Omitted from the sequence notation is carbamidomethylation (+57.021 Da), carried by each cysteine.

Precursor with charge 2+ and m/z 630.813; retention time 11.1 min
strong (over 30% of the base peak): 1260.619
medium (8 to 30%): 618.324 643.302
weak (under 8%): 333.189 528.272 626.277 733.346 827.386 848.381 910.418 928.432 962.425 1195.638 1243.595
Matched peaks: 333.189 -> y2, 528.272 -> b5, 618.324 -> y5, 626.277 -> b6-NH3, 643.302 -> b6, 733.346 -> y6, 827.386 -> b8, 848.381 -> y7, 910.418 -> b9-H2O, 928.432 -> b9, 962.425 -> y8, 1260.619 -> precursor
Sequence: KGINDDPSTWK
Confidence: near certain
PTMs: none
Cleavages seen: 6 of 10
From protein: Iron-sulfur cluster carrier protein (Amuc_2037, B2UP76)
Order not shown by the fragments: K1-I3, P7-S8, W10-K11

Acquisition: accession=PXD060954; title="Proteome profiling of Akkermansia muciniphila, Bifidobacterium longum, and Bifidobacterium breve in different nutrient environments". The biological material was derived from Akkermansia muciniphila ATCC BAA-835. Experimental condition: strain: ATCC BAA-835; treatment: monoculture; medium: BHI base medium; material: cell pellet; time: 24 h. Protease for the digest: trypsin. Spectra from timsTOF Pro.